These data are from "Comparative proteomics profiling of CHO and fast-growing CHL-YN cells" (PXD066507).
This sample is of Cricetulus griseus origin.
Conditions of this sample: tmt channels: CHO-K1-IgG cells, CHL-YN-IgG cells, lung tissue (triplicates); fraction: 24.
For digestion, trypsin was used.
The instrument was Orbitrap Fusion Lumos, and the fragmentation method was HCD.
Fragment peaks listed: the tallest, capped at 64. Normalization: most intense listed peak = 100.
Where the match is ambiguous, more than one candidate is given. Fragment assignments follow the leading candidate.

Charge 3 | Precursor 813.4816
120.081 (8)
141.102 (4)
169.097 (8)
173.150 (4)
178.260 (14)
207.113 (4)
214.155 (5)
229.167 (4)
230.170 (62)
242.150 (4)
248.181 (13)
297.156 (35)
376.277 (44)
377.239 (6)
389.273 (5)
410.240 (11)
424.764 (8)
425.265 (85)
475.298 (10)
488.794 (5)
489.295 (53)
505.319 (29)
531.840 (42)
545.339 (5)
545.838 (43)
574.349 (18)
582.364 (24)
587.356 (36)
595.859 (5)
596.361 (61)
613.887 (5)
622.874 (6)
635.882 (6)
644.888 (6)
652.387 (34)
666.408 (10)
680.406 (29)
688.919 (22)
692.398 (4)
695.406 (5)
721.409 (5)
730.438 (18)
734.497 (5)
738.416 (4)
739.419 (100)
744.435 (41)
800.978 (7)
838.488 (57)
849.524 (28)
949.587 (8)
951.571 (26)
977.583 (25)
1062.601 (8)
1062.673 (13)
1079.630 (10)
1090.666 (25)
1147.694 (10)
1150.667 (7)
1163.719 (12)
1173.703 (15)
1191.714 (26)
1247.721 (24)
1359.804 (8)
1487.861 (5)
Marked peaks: 376.277 (y1), 505.319 (y2), 652.387 (y3), 739.419 (y4), 838.488 (y5), 951.571 (y6), 1079.630 (y7), 1150.667 (y8), 1247.721 (y9), 377.239 (b1), 734.497 (b2), 849.524 (b3), 425.265 (b3 2+), 977.583 (b4), 489.295 (b4 2+), 1090.666 (b5), 545.838 (b5 2+), 1191.714 (b6), 596.361 (b6 2+), 644.888 (b7 2+), 1359.804 (b8), 680.406 (b8 2+), 1487.861 (b9), 744.435 (b9 2+), 800.978 (b10 2+), 721.409 (y4-H2O), 1062.601 (y7-NH3), 1173.703 (b6-H2O), 587.356 (b6-H2O 2+), 635.882 (b7-H2O 2+), 949.587 (a4), 1062.673 (a5), 1163.719 (a6), 141.102 (internal PA-CO), 169.097 (internal PA), 214.155 (internal QL-CO), 242.150 (internal QL), 297.156 (internal PAQ), 410.240 (internal PAQL), 120.081 (F immonium), 230.170 (cleaved tag)
Rank 1: (tmt)-FK(tmt)DQLTPAQLVSFEK(tmt)
ID confidence: 0.99
PTMs: a TMT 6/10/11-plex tag on the N-terminus, a TMT 6/10/11-plex tag on K2 and a TMT 6/10/11-plex tag on K15; Mass error: +1.7 ppm; Backbone bonds with an ion: 14 of 14; Precursor neutral mass: 2437.423 Da; Order not fixed by the main ion series: none